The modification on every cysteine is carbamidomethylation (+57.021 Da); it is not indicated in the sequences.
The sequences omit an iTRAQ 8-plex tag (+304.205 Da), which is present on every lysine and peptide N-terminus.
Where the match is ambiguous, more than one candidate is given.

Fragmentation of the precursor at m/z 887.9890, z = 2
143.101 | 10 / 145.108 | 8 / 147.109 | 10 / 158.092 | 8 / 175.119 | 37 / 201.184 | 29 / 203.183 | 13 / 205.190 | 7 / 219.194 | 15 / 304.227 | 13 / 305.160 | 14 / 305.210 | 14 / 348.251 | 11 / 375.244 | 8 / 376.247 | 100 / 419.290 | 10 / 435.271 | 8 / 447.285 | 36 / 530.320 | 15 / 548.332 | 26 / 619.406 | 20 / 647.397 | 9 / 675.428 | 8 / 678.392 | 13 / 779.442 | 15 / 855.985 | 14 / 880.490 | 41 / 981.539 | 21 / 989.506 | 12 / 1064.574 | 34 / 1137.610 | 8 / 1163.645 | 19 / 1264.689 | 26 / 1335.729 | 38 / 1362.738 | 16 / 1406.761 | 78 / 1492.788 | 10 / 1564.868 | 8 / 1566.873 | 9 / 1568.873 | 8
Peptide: AATVM(ox)TTTAATLFR (prob. 0.99)
Chemical formula: C70[13C]7H131N20[15N]O24S | Error: +1.8 ppm | Share of listed intensity explained: 66% | Protein: Cyclic nucleotide-binding domain-containing protein (PTTT1_LOCUS46692, A0A8J9SDY8) | Organism: Phaeodactylum tricornutum | Measured neutral mass: 1773.963 Da | Order not fixed by the main ion series: A9-T11, L12-F13
Peak labels: {"158.092": "y(1)-17", "175.119": "y(1)", "305.160": "y(2)-17", "305.210": "intact tag", "348.251": "a(1)", "376.247": "b(1)", "419.290": "a(2)", "435.271": "y(3)", "447.285": "b(2)", "530.320": "b(3)-18", "548.332": "b(3)", "619.406": "a(4)", "647.397": "b(4)", "678.392": "y(6)", "779.442": "y(7)", "855.985": "p-64(2+)", "880.490": "y(8)", "981.539": "y(9)", "1064.574": "y(10)-64", "1163.645": "y(11)-64", "1264.689": "y(12)-64", "1335.729": "y(13)-64"}

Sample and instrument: The origin of the sample is Phaeodactylum tricornutum. The diatom Phaeodactylum tricornutum was grown under varying iron levels over a diel cycle, or under short-term nitrogen changes with different nitrogen sources. The proteome and phosphoproteome were profiled with iTRAQ labelling to find phosphorylation changes tied to nutrient status. Sample details: material: cells. The proteins had been digested by trypsin. The instrument in this experiment was LTQ Orbitrap Velos.